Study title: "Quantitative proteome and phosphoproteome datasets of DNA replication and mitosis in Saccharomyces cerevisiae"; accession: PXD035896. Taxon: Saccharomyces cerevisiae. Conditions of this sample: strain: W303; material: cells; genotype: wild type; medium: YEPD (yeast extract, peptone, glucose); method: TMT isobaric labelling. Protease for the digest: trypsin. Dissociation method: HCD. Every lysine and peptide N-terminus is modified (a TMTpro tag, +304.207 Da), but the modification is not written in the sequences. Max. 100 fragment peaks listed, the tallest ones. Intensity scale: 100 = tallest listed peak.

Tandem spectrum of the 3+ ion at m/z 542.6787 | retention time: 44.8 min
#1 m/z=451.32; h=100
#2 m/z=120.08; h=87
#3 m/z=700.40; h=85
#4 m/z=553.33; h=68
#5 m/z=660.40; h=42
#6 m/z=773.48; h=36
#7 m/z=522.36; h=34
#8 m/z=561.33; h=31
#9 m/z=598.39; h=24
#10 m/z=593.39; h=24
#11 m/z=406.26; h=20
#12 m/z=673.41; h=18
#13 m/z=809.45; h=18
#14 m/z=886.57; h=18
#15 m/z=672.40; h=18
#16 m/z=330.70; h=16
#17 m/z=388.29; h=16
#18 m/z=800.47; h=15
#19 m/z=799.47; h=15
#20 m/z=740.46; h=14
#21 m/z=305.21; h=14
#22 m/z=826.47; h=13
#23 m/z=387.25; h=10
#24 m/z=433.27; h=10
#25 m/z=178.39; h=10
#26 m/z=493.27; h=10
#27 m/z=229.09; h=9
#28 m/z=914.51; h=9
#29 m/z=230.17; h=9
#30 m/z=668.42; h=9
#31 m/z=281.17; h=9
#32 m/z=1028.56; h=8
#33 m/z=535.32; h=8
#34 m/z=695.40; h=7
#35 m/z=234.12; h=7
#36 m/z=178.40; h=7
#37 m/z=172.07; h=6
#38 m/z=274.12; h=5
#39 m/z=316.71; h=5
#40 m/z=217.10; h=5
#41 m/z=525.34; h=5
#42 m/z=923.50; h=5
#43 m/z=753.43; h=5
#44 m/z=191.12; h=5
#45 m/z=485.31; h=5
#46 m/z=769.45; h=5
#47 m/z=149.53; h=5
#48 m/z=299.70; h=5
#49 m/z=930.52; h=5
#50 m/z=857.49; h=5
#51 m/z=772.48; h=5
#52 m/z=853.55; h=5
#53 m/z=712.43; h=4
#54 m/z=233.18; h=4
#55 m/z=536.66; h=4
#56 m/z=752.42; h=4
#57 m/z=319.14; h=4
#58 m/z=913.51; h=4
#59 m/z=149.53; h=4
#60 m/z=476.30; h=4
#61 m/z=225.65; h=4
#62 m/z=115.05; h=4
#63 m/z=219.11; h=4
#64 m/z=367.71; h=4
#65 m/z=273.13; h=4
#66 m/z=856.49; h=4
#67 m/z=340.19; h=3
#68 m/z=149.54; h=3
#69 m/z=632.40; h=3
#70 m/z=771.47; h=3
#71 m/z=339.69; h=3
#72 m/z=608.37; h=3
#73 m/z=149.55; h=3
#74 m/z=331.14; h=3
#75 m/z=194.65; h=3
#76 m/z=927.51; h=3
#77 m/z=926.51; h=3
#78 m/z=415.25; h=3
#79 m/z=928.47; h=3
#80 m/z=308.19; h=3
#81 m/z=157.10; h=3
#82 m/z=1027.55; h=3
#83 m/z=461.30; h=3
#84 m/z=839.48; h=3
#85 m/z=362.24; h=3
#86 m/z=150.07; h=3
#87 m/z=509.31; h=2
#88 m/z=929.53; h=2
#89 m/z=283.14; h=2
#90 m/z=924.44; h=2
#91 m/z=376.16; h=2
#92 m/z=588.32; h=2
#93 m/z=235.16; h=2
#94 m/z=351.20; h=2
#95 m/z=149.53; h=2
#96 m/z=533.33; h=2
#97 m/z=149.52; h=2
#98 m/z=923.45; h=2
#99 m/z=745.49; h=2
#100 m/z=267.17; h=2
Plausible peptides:
- QQVLLFAAK, 0.99
PTMs: only the fixed ones
Formula: C64[13C]14H130N14[15N]4O18
Theoretical neutral mass: 1625.0162 Da
Bonds covered: 8 of 8
Source protein: Large ribosomal subunit protein uL6m (MRPL6, P32904)
Residues: 176-184
Organism: Saccharomyces cerevisiae
Neutral mass: 1625.014 Da
Residues the ladder does not order: none
Identified fragments: 451.32 -> y1 | 522.36 -> y2 | 593.39 -> y3 | 740.46 -> y4 | 853.55 -> y5 | 433.27 -> b1 | 561.33 -> b2 | 660.40 -> b3 | 773.48 -> b4 | 886.57 -> b5 | 533.33 -> a2 | 632.40 -> a3 | 745.49 -> a4 | 120.08 -> imm(F) | 305.21 -> tag ion